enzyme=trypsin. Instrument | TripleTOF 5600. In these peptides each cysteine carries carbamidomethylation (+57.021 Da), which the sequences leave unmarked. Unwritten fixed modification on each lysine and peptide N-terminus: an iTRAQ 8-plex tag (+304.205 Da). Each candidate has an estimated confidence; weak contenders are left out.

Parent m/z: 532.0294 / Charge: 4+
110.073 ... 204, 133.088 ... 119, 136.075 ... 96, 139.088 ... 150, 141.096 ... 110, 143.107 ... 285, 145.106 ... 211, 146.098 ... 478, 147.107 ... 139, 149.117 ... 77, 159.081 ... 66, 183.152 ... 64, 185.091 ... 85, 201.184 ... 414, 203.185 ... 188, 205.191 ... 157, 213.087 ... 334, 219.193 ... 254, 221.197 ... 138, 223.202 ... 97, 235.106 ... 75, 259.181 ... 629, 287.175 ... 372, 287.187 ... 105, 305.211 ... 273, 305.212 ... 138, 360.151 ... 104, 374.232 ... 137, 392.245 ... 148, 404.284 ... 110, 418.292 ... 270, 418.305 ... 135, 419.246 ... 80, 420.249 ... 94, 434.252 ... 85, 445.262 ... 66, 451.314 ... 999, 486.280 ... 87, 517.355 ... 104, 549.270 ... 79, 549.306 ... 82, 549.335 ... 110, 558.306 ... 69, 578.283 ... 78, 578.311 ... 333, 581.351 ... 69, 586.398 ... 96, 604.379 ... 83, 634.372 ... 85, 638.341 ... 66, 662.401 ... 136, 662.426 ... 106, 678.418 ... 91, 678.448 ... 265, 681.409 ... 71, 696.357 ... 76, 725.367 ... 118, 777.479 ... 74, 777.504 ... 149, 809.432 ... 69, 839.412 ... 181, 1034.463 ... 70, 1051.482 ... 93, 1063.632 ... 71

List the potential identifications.
SADFNPDFVFTEK
Conf.: almost certain

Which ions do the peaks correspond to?
tag ion (305.21), b1 (392.25), b2-18 (445.26), y1 (451.31), b3 (578.31), y3 (681.41), b4 (725.37), b5 (839.41), b7-17 (1034.46), b7 (1051.48)

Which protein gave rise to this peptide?
RNA helicase (DDX27, A0ABI7ZJY4), residues 48 to 60.

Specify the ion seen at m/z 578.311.
The peak at m/z 578.311 comes from b3, that is, the first 3 residues (SAD), charge 1+.

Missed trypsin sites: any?
No missed sites.

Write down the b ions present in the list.
b1, b3, b4, b5 and b7.